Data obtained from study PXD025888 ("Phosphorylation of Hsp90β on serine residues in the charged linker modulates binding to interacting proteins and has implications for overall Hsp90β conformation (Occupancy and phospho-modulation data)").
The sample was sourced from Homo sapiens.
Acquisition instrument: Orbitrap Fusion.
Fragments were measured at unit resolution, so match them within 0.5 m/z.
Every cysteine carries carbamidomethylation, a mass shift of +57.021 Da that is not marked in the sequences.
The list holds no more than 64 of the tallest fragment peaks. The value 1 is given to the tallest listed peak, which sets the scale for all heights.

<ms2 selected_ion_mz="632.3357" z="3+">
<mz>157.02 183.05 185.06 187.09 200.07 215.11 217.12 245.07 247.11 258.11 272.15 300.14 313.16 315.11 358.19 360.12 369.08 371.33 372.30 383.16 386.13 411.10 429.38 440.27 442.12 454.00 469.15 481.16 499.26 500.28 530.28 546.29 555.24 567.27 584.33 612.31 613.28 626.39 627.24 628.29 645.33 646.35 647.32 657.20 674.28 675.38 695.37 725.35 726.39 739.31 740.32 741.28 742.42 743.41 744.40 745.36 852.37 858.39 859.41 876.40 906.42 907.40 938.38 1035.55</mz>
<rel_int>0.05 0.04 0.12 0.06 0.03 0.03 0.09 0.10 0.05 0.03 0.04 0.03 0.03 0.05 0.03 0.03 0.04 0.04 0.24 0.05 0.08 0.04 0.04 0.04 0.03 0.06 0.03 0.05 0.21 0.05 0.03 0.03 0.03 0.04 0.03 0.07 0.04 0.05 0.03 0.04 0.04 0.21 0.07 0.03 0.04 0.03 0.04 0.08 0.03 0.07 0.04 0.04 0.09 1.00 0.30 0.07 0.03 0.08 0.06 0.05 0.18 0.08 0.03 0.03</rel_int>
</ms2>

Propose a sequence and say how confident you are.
{"LAQEGIYTLYPFINSR[Label:13C(6)15N(4)]": "very strong"}

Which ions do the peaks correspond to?
y6 743.41
y6 iso1 744.40
y6^2 372.30
y4 or b5 499.26
y5 646.35
y7 906.42
y1 or b2 185.06
b8-H2O 858.39
y3 386.13
y6-H2O 725.35
y7 iso1 907.40
y5 iso1 647.32
b6 612.31
b8 876.40
y5-H2O 628.29
y2 272.15
b4 442.12
b3 313.16

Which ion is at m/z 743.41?
At m/z 743.41: y6, corresponding to the last 6 residues (PFINSR), charge 1+.

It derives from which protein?
RNA cytosine C(5)-methyltransferase NSUN2 (NSUN2, Q08J23), residues 603 to 618.